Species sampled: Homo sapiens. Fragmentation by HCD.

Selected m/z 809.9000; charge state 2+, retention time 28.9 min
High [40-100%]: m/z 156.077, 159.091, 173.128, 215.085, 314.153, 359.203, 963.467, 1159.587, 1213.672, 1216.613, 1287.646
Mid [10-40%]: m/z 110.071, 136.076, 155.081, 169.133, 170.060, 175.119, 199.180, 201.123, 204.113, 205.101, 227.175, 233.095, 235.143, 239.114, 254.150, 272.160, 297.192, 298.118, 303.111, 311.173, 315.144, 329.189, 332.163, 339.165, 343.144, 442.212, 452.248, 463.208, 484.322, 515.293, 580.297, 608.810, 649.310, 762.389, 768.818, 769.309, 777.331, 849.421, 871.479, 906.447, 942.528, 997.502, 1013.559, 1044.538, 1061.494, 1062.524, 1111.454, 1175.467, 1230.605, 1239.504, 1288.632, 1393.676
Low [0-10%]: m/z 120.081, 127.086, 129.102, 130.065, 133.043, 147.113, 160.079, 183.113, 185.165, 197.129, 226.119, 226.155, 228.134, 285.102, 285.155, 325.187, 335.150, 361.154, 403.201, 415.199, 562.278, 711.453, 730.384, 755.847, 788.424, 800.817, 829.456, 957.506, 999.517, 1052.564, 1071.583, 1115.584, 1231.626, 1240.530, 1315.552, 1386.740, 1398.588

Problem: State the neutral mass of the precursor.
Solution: The neutral mass is 1617.785 Da, from (m/z − 1.00728) × 2.

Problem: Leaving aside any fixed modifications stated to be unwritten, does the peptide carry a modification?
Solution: Yes, the peptide is modified: carbamidomethylation on C15.

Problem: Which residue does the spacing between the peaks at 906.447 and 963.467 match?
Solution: That is a gap of 57.020, so it matches glycine (G) (residue mass 57.021).

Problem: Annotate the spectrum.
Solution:
175.119,y1 +R
335.150,y2 +C(+57.02)
463.208,y3 +Q
562.278,y4 +V
649.310,y5 +S
762.389,y6 +L
849.421,y7 +S
906.447,y8 +G
963.467,y9 +G
1062.524,y10 +V
1159.587,y11 +P
580.297,y11^2
1216.613,y12 +G
608.810,y12^2
1287.646,y13 +A
233.095,b2 +MT
332.163,b3 +V
403.201,b4 +A
215.085,b2-H2O
314.153,b3-H2O
442.212,b5-H2O
205.101,a2
226.119,internal AGP
228.134,internal VAG
254.150,internal GPV
272.160,internal TVA
311.173,internal GPVG
325.187,internal VAGP
133.043,Imm-C(cam)

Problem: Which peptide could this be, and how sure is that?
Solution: MTVAGPVGGSLSVQC(+57.02)R 0.90

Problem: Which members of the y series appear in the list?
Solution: y1, y2, y3, y4, y5, y6, y7, y8, y9, y10, y11, y12 and y13.